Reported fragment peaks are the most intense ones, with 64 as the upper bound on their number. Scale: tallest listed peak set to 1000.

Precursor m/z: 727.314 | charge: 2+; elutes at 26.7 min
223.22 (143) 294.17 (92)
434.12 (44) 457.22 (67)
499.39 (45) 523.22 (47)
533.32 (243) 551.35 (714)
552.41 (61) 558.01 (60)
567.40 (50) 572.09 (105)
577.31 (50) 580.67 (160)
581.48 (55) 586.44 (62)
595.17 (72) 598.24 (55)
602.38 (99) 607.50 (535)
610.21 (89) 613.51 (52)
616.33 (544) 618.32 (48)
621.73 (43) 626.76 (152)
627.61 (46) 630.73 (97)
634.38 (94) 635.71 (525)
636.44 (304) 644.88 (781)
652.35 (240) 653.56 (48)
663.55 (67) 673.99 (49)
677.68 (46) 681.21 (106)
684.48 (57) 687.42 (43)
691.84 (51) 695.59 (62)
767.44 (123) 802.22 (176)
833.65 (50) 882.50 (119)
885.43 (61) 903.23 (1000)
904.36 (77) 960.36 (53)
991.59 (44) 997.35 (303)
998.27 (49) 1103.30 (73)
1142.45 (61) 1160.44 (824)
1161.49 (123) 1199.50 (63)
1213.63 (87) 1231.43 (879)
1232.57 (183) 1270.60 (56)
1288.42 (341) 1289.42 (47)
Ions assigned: [(223.22, "y2"), (294.17, "y3"), (457.22, "y4"), (572.09, "y5"), (802.22, "y7"), (903.23, "y8"), (1103.30, "y10"), (551.35, "b5"), (652.35, "b6"), (767.44, "b7"), (882.50, "b8"), (997.35, "b9"), (1160.44, "b10"), (580.67, "b10++"), (1231.43, "b11"), (616.33, "b11++"), (1288.42, "b12"), (644.88, "b12++"), (1199.50, "y11-H2O"), (434.12, "b4-H2O"), (533.32, "b5-H2O"), (634.38, "b6-H2O"), (1142.45, "b10-H2O"), (1213.63, "b11-H2O"), (1270.60, "b12-H2O"), (523.22, "a5"), (552.41, "b5 13C"), (904.36, "y8 13C"), (998.27, "b9 13C"), (1161.49, "b10 13C"), (1232.57, "b11 13C"), (1289.42, "b12 13C")]
Possible peptides:
  HVNTVTDDDYAGF	almost certain
Formula: C63H88N16O24
Explained intensity: 71%
Neutral mass: 1452.613 Da

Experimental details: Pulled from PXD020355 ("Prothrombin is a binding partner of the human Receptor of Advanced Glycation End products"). The sample was obtained from Homo sapiens. Sample conditions: material: plasma; extract: pull-down eluate, SDS-PAGE gel band, trypsin and chymotrypsin in-gel digest; fraction: gel spot 35. Protein cleavage by chymotrypsin. The peptide ions were fragmented by CID; the mass spectrometer was LTQ Orbitrap. Low-resolution MS/MS; allow 0.5 m/z on fragment masses.